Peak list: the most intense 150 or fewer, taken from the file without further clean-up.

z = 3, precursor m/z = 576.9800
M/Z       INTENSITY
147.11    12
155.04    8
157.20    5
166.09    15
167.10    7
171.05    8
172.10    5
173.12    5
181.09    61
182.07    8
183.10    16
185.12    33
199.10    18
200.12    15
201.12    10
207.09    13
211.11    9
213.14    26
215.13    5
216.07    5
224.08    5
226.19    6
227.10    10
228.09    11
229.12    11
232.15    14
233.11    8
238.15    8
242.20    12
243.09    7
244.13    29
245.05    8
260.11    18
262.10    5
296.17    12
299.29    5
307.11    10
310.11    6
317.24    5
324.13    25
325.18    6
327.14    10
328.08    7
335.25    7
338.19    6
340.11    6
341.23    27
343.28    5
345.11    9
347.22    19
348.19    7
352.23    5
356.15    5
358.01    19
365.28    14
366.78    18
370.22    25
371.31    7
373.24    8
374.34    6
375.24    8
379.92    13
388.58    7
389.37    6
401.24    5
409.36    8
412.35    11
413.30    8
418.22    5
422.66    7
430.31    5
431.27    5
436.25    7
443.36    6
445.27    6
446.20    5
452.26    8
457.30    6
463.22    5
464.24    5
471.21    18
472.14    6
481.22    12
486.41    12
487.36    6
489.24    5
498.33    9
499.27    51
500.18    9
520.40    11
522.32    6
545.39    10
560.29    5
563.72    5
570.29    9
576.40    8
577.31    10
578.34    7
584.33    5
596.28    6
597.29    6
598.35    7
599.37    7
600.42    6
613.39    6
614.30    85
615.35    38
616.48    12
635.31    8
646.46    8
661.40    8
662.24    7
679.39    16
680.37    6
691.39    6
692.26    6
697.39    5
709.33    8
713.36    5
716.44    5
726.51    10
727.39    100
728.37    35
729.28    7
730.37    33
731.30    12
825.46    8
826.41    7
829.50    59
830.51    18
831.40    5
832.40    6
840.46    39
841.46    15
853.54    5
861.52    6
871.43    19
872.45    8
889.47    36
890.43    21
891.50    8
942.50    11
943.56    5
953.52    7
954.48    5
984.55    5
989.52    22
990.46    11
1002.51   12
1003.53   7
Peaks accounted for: 185.12 y_1, 242.20 y_2, 370.22 y_3, 499.27 y_4, 614.30 y_5, 727.39 y_6, 840.46 y_7, 953.52 y_8, 244.13 b_2, 345.11 b_3, 481.22 b_4, 679.39 b_6, 889.47 b_8, 1002.51 b_9, 596.28 y_5-H2O, 709.33 y_6-H2O, 227.10 b_2-NH3, 327.14 b_3-H2O, 463.22 b_4-H2O, 560.29 b_5-H2O, 661.40 b_6-H2O, 216.07 a_2, 371.31 y_3 13C, 500.18 y_4 13C, 615.35 y_5 13C, 728.37 y_6 13C, 841.46 y_7 13C, 890.43 b_8 13C, 954.48 y_8 13C, 1003.53 b_9 13C
Rank 1: DQTK(+8)PTPLILDEQGR(+10)
Match probability: 99%
Error: +0.5 ppm
Explained intensity: 36%
Backbone bonds with an ion: 12 of 14
Protein: U4/U6 small nuclear ribonucleoprotein Prp3 (PRPF3, O43395)
Protein positions: 249-263
Species: Homo sapiens
Measured neutral mass: 1727.918 Da

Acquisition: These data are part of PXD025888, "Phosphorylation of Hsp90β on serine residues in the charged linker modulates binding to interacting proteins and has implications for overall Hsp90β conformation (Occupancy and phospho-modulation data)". The biological source of the sample is Homo sapiens. Mass spectrometer: Orbitrap Fusion. Expect fragment mass errors of up to 0.5 m/z.